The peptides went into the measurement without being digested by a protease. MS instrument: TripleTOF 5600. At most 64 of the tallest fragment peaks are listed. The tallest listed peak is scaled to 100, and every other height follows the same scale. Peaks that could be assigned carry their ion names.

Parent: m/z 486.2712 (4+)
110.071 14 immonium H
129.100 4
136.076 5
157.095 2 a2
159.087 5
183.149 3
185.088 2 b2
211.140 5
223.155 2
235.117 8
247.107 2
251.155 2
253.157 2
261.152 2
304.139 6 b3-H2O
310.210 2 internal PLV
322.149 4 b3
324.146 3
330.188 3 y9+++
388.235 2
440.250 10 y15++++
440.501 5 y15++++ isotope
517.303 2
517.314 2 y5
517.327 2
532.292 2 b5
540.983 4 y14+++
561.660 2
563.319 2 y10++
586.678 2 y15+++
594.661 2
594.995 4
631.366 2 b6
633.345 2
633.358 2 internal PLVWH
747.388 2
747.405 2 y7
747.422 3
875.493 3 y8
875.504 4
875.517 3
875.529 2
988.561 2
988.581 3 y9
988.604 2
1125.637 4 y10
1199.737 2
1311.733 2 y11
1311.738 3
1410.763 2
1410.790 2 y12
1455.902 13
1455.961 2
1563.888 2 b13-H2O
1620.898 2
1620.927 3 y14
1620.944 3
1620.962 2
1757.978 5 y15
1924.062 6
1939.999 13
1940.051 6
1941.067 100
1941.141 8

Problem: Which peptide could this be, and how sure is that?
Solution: SPHPLVWHLKTERLATG (prob. 99%)